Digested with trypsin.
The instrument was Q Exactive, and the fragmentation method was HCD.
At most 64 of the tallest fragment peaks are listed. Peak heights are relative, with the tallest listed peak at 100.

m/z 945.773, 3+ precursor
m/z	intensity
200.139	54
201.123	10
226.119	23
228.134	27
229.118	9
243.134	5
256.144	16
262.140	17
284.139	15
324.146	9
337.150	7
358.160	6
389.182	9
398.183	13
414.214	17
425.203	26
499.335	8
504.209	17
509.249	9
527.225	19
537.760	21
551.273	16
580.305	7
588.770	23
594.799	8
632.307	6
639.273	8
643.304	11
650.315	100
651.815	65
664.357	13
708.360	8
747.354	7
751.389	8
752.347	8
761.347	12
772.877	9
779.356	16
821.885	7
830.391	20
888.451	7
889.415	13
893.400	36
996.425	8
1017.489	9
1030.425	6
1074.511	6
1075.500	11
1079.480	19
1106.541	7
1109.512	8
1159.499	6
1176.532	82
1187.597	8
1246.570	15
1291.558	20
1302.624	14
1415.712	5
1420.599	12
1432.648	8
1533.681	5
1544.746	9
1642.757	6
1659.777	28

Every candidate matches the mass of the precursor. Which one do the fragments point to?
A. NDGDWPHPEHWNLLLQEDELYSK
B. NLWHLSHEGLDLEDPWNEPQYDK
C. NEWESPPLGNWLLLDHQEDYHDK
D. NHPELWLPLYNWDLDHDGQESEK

B: NLWHLSHEGLDLEDPWNEPQYDK. Matched fragment ions of the b and y series: 0 for A, 30 for B, 1 for C and 1 for D.

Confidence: 99%
Peak labels:
a2 200.139
int(LS) 201.123
int(PQ) 226.119
b2 228.134
int(LD) 229.118
int(LE) 243.134
int(PW-28) 256.144
y2 262.140
int(PW) 284.139
int(WH) 324.146
int(DLE) 358.160
int(PQY) 389.182
int(PWN) 398.183
b3 414.214
y3 425.203
int(PQYD) 504.209
b8^2+ 509.249
int(PWNE) 527.225
b9^2+ 537.760
b4 551.273
y9^2+ 588.770
y5-18 632.307
b11-17^2+ 643.304
y5 650.315
b11^2+ 651.815
b5 664.357
b12^2+ 708.360
b6 751.389
y6-18 761.347
b13^2+ 772.877
y6 779.356
b14-17^2+ 821.885
b14^2+ 830.391
b7 888.451
y7 893.400
b8 1017.489
b9 1074.511
y8 1079.480
y9-17 1159.499
y9 1176.532
b10 1187.597
y10 1291.558
b11 1302.624
b12 1415.712
y11 1420.599
y12 1533.681
b13 1544.746
b14-17 1642.757
b14 1659.777